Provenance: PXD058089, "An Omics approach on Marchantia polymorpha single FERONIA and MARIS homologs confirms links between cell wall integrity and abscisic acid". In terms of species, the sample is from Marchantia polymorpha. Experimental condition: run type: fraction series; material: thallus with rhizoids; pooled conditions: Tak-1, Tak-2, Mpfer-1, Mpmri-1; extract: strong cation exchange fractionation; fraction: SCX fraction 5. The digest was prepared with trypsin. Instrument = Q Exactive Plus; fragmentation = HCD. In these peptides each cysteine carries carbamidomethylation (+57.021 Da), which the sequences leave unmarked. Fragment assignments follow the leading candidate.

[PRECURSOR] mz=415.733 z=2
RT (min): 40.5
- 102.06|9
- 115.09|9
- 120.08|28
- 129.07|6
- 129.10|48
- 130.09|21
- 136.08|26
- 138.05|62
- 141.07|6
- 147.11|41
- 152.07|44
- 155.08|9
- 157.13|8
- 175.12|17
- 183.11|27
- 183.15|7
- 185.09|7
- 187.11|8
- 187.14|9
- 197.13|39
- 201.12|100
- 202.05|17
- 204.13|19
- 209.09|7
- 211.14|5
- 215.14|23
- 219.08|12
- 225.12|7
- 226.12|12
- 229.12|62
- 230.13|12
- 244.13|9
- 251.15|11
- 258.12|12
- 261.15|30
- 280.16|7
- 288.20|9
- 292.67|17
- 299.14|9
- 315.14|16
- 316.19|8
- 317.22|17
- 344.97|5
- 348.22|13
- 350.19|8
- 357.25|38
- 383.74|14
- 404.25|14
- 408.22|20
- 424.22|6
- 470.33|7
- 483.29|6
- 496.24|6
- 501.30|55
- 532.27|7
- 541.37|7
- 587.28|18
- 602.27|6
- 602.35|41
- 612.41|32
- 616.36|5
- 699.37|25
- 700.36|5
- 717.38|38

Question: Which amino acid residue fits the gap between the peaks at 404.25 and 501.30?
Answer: Gap of 97.05 observed, consistent with residue mass 97.05 for proline (P).

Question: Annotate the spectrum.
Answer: y1-18 129.10; y1-17 130.09; y1 147.11; int(PS) 185.09; y2-17 187.11; a2 201.12; y2 204.13; b2 229.12; y5^2 251.15; y6-18^2 292.67; y3 317.22; y7-18^2 350.19; y4 404.25; y5-18 483.29; b5-18 496.24; y5 501.30; y6 602.35; y7-18 699.37; y7 717.38

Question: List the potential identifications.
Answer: LDTPSLGK
Match confidence: 99%

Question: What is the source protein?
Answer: NADP-dependent oxidoreductase domain-containing protein (AXG93_1593s1080, A0A176WM82), residues 285 to 292 (not unique: other genes encoding it, 2).